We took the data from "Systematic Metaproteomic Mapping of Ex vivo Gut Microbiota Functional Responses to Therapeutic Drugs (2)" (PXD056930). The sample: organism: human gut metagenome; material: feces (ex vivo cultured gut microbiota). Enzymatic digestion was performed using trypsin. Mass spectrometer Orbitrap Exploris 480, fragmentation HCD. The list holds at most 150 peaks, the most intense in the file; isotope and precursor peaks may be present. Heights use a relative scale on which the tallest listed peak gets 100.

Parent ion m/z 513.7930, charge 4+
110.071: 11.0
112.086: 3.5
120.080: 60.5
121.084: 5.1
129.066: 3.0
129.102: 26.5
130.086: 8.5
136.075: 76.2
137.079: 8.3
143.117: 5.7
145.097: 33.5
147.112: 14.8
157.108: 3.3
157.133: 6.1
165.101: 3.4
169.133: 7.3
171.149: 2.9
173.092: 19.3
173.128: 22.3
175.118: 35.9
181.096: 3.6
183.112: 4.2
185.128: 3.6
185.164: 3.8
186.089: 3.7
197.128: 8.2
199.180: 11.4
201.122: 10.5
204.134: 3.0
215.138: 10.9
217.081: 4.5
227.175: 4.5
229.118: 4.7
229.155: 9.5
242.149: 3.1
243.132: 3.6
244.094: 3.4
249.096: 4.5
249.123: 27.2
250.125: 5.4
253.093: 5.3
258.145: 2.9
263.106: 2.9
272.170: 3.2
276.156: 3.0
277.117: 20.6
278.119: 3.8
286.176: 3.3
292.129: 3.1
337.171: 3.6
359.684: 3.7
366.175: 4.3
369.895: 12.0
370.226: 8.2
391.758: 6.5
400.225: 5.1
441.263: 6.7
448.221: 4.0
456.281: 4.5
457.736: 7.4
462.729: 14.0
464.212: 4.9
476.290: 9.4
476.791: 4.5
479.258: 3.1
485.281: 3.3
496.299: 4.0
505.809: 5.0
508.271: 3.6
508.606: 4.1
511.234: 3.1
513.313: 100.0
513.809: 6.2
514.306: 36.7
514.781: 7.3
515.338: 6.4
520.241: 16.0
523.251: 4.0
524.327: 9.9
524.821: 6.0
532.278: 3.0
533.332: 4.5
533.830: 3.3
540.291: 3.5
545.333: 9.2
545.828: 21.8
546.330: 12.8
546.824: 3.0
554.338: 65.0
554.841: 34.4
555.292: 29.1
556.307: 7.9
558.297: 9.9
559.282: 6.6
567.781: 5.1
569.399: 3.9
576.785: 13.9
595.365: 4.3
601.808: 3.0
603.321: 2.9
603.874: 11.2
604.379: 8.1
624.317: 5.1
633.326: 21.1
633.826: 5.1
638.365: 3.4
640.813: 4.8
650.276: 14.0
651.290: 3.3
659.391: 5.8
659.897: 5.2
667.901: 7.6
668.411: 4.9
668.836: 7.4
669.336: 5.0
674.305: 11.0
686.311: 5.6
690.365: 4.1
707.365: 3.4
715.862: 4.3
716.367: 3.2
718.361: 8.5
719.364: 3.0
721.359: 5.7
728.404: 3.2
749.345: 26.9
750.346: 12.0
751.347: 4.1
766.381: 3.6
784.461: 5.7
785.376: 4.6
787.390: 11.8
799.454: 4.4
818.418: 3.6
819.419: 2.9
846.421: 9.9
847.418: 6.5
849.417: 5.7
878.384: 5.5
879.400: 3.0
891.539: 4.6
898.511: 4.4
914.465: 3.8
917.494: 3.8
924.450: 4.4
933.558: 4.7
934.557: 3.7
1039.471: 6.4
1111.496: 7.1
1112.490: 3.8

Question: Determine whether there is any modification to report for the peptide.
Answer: No modifications to list.

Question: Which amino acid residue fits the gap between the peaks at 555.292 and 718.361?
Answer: Observed difference: 163.069. Matching residue: tyrosine (Y). Residue mass: 163.063.

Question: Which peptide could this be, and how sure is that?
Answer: RVGGANYQVPVEVRPVRR
Assignment confidence: 0.99

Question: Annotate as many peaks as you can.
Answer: [(175.118, "y1"), (391.758, "y6++"), (456.281, "y7++"), (505.809, "y8++"), (554.338, "y9++"), (369.895, "y9+++"), (603.874, "y10++"), (667.901, "y11++"), (555.292, "b6"), (718.361, "b7"), (359.684, "b7++"), (846.421, "b8"), (157.108, "y1-H2O"), (545.333, "y9-H2O++"), (545.828, "y9-NH3++"), (595.365, "y10-NH3++"), (659.391, "y11-NH3++"), (120.080, "b2-NH3++"), (690.365, "a7"), (112.086, "immonium R-NH3"), (136.075, "immonium Y"), (137.079, "immonium Y 13C"), (370.226, "y9+++ 13C"), (546.330, "y9-NH3++ 13C"), (554.841, "y9++ 13C"), (604.379, "y10++ 13C"), (659.897, "y11-NH3++ 13C"), (719.364, "b7 13C"), (847.418, "b8 13C")]
Likely also present: FEVGEGMEK/2 at m/z 513.23, with y1 147.112, y2 276.156, b2 277.117, y4 464.212, y6 650.276, y7 749.345, y8 878.384